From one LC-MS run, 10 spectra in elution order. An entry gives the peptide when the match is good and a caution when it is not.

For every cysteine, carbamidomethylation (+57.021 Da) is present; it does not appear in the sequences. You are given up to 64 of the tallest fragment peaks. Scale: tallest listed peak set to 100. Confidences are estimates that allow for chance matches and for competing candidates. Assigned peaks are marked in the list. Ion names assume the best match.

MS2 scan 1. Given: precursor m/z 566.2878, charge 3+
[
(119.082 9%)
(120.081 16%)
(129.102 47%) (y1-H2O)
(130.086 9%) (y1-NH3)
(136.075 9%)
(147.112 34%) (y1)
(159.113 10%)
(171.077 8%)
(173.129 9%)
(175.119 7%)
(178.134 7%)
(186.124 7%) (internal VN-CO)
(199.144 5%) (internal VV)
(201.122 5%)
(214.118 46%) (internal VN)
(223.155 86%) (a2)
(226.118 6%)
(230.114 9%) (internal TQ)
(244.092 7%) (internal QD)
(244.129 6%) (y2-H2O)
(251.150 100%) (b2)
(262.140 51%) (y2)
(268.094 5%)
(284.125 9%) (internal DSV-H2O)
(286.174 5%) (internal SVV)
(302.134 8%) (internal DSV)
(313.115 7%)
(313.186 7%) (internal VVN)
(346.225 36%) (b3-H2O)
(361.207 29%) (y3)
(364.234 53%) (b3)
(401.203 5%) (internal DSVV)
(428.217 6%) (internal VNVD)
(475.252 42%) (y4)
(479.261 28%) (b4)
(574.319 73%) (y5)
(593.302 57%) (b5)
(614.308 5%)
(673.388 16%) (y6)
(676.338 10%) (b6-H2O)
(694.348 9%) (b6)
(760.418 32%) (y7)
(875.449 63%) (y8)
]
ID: HIIN[Deamidated]NTQDSVVNVDK
Probability correct: 0.90
Other candidates: HIINN[Deamidated]TQDSVVNVDK (0.10)
Calculated monoisotopic mass: 1695.8428 Da
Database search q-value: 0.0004
Order not shown by the fragments: H1-I2

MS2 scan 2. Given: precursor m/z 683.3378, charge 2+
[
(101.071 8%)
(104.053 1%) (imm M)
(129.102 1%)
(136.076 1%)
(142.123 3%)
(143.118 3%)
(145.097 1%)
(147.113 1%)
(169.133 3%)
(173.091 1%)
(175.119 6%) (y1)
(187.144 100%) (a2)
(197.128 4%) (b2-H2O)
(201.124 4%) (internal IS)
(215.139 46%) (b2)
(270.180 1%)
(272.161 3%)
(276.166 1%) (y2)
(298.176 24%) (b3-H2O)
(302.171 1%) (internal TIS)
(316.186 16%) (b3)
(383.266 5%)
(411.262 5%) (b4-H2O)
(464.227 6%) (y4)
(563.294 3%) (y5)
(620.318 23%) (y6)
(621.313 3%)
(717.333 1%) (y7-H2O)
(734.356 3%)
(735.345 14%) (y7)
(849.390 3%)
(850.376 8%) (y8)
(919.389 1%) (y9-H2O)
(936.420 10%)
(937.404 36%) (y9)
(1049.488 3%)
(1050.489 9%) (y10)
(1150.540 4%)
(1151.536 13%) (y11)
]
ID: TLTISDN[Deamidated]GVGMTR
Probability correct: 0.98
Other candidates: none close
Calculated monoisotopic mass: 1364.6606 Da
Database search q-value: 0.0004
Order not shown by the fragments: T1-L2, G10-M11

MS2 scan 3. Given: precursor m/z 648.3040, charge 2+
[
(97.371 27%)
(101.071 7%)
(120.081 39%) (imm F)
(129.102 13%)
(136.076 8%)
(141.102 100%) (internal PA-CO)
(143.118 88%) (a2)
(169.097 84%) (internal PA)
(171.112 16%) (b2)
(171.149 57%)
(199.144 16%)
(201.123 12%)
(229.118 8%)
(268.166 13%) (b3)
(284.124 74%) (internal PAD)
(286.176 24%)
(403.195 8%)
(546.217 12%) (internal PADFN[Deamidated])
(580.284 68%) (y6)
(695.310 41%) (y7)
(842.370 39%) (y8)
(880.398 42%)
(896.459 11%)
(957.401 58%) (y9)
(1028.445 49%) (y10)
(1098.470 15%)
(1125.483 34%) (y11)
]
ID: AVPADFN[Deamidated]GGSFGR
Probability correct: 0.99
Other candidates: none close
Calculated monoisotopic mass: 1294.5942 Da
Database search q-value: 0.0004
Order not shown by the fragments: A1-V2, G8-R13

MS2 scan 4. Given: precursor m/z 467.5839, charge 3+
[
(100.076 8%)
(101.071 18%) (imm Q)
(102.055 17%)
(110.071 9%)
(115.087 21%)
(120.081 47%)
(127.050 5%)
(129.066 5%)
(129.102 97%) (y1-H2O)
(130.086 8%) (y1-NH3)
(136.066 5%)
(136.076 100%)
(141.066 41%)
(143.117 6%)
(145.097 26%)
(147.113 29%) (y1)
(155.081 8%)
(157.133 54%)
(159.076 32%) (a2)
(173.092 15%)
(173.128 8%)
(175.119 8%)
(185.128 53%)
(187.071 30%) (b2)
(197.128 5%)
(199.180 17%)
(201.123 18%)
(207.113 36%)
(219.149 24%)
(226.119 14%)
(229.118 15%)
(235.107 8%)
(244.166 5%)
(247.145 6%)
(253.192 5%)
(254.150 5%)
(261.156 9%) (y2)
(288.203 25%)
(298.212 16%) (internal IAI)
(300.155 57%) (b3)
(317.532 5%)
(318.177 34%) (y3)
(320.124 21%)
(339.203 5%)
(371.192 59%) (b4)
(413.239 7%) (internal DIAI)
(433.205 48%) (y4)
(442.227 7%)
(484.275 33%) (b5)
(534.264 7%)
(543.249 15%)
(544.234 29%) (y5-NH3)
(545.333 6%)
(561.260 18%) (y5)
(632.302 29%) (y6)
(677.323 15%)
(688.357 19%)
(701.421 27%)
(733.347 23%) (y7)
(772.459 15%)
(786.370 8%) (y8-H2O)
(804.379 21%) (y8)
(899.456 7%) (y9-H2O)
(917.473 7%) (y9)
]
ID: ADIAIIATAQN[Deamidated]GNK
Probability correct: 0.99
Other candidates: none close
Calculated monoisotopic mass: 1399.7307 Da
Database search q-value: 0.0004
Order not shown by the fragments: A1-D2

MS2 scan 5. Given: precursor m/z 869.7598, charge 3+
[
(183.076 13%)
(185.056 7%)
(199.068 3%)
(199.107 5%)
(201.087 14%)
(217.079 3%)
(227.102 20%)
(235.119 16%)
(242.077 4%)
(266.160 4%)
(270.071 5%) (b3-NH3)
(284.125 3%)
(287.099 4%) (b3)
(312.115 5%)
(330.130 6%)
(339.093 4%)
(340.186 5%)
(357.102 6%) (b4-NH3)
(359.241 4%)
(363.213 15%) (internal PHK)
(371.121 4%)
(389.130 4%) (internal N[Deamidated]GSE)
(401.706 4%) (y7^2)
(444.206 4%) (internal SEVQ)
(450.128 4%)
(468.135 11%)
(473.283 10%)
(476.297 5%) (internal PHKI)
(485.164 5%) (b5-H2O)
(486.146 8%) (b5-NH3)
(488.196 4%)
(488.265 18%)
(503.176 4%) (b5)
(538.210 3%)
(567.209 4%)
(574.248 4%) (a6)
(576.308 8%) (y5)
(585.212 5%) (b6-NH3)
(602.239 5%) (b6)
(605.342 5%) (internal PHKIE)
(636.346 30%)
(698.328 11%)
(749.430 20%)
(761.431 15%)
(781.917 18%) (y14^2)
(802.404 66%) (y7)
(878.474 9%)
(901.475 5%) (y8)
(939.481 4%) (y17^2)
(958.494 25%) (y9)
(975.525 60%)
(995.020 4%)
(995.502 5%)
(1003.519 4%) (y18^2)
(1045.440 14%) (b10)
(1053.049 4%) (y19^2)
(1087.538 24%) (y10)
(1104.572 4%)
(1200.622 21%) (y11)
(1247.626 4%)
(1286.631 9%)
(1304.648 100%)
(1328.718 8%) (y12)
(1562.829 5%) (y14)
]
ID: NN[Deamidated]GSEVQSLDPHKIEGVPESNISR
Probability correct: 0.95
Other candidates: none close
Calculated monoisotopic mass: 2606.2572 Da
Order not shown by the fragments: N1-G3, S4-E5, S8-D10, P11-H12, P18-E19, S20-R24

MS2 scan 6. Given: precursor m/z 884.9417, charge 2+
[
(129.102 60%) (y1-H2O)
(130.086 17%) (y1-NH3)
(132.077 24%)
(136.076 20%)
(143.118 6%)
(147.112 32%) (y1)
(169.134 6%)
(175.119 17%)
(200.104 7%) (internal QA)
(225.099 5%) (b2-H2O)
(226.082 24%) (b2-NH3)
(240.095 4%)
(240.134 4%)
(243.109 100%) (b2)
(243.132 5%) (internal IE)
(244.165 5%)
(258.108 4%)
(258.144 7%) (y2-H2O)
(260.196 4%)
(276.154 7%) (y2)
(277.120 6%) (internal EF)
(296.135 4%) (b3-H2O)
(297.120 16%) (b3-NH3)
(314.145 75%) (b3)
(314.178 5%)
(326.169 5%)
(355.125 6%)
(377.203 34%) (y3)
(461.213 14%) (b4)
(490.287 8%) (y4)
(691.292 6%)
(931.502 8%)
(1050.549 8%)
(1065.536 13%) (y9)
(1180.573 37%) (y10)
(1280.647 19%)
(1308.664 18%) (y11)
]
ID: NQAFKN[Deamidated]GEFIEITEK
Probability correct: 0.90
Other candidates: none close
Calculated monoisotopic mass: 1767.8679 Da
Order not shown by the fragments: N1-Q2, G7-E11

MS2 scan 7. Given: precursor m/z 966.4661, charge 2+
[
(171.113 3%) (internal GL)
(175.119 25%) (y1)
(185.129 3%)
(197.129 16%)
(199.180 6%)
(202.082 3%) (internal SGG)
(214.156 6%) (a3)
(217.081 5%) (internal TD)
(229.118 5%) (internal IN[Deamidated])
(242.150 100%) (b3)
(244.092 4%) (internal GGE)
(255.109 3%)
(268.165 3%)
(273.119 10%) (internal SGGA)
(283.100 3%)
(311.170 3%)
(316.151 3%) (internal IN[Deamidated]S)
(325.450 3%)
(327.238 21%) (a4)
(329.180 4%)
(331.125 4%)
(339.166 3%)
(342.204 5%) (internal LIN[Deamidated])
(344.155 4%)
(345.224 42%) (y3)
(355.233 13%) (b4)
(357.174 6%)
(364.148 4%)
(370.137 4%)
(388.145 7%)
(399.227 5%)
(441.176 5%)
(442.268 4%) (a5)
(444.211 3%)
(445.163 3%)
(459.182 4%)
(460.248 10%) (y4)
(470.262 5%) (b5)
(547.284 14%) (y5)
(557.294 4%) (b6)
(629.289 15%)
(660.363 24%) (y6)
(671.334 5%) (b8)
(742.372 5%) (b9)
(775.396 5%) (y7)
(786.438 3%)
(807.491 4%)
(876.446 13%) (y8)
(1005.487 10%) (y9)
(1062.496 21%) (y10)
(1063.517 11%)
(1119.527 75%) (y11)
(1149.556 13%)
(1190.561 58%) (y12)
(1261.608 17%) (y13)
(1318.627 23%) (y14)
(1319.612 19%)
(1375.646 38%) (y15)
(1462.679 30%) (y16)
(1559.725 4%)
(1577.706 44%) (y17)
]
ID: AGLIN[Deamidated]SGGAAGGETDLSDAVR
Probability correct: 0.99
Other candidates: none close
Calculated monoisotopic mass: 1930.9232 Da
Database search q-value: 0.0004
Order not shown by the fragments: A1-L3, A19-V20

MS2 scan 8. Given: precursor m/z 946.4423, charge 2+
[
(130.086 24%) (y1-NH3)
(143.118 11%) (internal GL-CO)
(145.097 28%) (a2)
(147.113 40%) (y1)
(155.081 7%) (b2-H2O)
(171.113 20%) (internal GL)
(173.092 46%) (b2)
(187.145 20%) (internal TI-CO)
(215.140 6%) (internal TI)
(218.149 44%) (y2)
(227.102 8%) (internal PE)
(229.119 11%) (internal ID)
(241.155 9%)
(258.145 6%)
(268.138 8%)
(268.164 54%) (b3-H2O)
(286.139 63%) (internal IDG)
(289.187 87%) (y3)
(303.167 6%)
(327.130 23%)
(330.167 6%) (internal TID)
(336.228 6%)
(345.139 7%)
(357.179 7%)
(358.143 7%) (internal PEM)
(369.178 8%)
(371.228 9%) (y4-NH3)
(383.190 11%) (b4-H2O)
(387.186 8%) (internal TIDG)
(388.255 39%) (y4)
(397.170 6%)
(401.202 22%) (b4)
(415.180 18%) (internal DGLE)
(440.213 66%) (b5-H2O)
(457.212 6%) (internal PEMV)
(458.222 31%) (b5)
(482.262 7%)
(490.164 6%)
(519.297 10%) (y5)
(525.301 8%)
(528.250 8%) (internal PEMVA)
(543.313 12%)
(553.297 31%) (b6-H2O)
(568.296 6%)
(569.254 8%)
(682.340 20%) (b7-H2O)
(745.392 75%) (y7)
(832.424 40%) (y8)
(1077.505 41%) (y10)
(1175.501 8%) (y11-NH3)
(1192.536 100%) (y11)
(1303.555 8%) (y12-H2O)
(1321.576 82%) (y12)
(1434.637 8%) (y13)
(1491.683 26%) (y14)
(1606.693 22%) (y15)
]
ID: ATIDGLEN[Deamidated]MNSPEMVAAK
Probability correct: 0.90
Other candidates: ATIDGLENMN[Deamidated]SPEMVAAK (0.05)
Calculated monoisotopic mass: 1890.8703 Da
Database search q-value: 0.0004
Order not shown by the fragments: A1-T2, M9-N10, P12-E13

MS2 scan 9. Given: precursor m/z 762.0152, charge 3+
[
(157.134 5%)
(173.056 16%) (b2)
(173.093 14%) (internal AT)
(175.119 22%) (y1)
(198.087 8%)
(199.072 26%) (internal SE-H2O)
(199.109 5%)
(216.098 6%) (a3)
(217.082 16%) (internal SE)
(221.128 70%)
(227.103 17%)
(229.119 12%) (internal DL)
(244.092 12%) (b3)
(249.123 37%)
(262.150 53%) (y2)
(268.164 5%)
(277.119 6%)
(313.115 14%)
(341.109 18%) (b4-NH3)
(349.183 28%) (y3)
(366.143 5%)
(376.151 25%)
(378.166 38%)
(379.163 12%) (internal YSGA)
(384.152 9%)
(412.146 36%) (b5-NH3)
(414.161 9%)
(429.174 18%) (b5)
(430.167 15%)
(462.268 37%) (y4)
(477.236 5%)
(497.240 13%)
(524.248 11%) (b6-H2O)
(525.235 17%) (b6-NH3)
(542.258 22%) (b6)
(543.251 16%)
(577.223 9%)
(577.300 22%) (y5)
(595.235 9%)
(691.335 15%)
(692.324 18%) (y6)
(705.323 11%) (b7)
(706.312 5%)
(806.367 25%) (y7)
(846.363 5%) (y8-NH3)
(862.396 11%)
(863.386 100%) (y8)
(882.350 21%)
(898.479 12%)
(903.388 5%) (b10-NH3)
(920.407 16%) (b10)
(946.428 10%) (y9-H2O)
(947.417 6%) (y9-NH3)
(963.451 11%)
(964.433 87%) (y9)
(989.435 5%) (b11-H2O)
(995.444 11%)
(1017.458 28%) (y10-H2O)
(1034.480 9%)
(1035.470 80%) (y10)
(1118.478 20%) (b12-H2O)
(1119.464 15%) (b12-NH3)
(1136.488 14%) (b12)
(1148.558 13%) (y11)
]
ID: N[Deamidated]GANAIYSGASEIATGNN[Deamidated]DLSSR
Probability correct: 0.60
Other candidates: N[Deamidated]GANAIYSGASEIATGN[Deamidated]NDLSSR (0.30)

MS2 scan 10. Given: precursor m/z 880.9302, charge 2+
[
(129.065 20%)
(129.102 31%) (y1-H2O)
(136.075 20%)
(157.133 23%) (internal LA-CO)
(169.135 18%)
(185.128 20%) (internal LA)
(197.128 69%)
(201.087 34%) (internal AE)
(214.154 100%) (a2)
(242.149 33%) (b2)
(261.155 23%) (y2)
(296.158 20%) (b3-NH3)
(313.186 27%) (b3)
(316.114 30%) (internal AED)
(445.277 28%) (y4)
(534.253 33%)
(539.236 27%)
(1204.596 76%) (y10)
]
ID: QLAEDPFN[Deamidated]N[Deamidated]WVALNK
Probability correct: 0.80
Other candidates: none close

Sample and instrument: The biological source of the sample is Escherichia coli. The sample: run type: fraction series; material: cells; pool: peptides of all growth temperatures (37°C and 42°C); extract: high pH reversed-phase peptide fraction. The protein sample was treated with trypsin for digestion. The peptides were measured on Q Exactive.